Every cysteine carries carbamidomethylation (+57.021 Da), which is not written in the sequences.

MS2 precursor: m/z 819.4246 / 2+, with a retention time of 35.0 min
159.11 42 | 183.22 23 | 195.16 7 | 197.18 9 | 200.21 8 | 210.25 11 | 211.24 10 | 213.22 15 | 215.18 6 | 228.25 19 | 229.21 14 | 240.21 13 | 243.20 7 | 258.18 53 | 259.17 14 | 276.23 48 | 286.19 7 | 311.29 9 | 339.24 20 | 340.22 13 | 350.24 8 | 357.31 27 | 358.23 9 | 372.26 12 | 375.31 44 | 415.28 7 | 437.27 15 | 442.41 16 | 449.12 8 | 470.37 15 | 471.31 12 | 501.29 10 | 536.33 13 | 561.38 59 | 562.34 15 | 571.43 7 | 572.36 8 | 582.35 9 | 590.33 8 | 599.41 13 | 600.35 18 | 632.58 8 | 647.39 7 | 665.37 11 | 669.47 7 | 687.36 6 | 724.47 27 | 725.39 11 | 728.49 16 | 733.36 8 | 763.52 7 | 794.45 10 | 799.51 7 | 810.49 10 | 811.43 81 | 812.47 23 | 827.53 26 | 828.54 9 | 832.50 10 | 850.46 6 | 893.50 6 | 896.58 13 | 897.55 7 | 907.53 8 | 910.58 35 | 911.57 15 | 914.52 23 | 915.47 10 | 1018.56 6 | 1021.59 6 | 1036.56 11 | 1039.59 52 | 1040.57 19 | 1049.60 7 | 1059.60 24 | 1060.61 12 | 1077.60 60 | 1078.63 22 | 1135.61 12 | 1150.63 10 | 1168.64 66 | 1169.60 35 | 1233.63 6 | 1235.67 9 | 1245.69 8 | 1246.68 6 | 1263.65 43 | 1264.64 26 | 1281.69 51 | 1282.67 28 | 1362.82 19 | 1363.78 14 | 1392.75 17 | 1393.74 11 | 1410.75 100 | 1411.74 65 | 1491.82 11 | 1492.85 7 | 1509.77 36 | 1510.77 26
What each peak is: 159.11 = imm. W | 200.21 = a2 | 210.25 = b2-H2O | 228.25 = b2 | 258.18 = y2-H2O | 276.23 = y2 | 339.24 = b3-H2O | 357.31 = b3 | 375.31 = y3 | 442.41 = a4 | 470.37 = b4 | 561.38 = y4 | 562.34 = y4 13C | 571.43 = a5 | 582.35 = b5-NH3 | 599.41 = b5 | 724.47 = y5 | 725.39 = y5 13C | 728.49 = b6 | 794.45 = y6-NH3 | 799.51 = a7 | 811.43 = y6 | 812.47 = y6 13C | 827.53 = b7 | 828.54 = b7 13C | 893.50 = y7-NH3 | 896.58 = b8-H2O | 910.58 = y7 | 911.57 = y7 13C | 914.52 = b8 | 915.47 = b8 13C | 1021.59 = y8-H2O | 1039.59 = y8 | 1040.57 = y8 13C | 1049.60 = a9 | 1059.60 = b9-H2O | 1077.60 = b9 | 1078.63 = b9 13C | 1150.63 = y9-H2O | 1168.64 = y9 | 1169.60 = y9 13C | 1235.67 = a10 | 1245.69 = b10-H2O | 1263.65 = b10 | 1281.69 = y10 | 1282.67 = y10 13C | 1362.82 = b11 | 1363.78 = b11 13C | 1392.75 = y11-H2O | 1410.75 = y11 | 1411.74 = y11 13C | 1491.82 = b12 | 1509.77 = y12 | 1510.77 = y12 13C
Suggested sequence: KVELEEVSYWVEK
Conf.: 0.99
Modifications: none | Formula: C76H116N16O24 | Calculated mass: 1636.8348 Da | Precursor mass error: -0.1 ppm | Explained intensity: 76% | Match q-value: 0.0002 | Precursor neutral mass: 1636.835 Da

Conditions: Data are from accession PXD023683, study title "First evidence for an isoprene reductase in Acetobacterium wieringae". Enzyme: trypsin. Mass spectrometer Orbitrap Fusion Lumos, fragmentation HCD. Low-resolution MS/MS; allow 0.5 m/z on fragment masses.